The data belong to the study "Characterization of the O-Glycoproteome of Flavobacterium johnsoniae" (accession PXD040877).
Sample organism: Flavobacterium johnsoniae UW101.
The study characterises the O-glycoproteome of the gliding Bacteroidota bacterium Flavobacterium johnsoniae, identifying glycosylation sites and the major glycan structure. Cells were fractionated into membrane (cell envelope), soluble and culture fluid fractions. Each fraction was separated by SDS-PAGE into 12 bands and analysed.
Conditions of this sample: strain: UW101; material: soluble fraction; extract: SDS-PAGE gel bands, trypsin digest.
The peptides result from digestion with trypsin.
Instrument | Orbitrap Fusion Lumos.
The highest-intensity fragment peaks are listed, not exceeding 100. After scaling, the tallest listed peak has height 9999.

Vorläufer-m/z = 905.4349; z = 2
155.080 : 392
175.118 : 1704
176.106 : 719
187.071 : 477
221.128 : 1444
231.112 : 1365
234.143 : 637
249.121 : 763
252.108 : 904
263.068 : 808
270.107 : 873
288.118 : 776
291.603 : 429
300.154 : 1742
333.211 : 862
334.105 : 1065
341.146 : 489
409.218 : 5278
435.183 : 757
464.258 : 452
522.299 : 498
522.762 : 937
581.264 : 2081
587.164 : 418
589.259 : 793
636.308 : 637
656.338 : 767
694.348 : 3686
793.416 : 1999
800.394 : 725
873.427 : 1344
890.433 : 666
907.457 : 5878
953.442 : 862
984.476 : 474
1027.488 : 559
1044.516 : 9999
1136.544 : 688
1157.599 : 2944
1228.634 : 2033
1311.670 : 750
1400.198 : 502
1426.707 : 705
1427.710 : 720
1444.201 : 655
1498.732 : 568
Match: FTADM[Oxidation]AIHNVIGDSFR (0.90)
Formula: C79H120N22O25S | Calculated mass: 1808.8516 Da | Error: +2.0 ppm | Matched intensity: 82% | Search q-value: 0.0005 | Protein's organism: Flavobacterium johnsoniae | Observed mass: 1808.855 Da | Residues whose order the peaks leave open: F1-T2, A3-D4, G12-D13, S14-F15
Ions assigned:
* 175.118 = y1
* 187.071 = int(AD)
* 221.128 = a2
* 231.112 = b2-H2O
* 249.121 = b2
* 252.108 = int(HN)
* 263.068 = int(DM[Oxidation])
* 270.107 = int(TAD-H2O)
* 288.118 = int(TAD)
* 334.105 = int(ADM[Oxidation])
* 409.218 = y3
* 435.183 = b4
* 464.258 = int(IHNV)
* 522.762 = y9^2+
* 581.264 = y5
* 589.259 = b6-CH4SO
* 694.348 = y6
* 793.416 = y7
* 873.427 = p-CH4SO^2+
* 890.433 = y8-NH3
* 907.457 = y8
* 953.442 = b9-CH4SO
* 1027.488 = y9-NH3
* 1044.516 = y9
* 1157.599 = y10
* 1228.634 = y11
* 1311.670 = y12-CH4SO
* 1426.707 = y13-CH4SO
* 1427.710 = y13-CH4SO iso1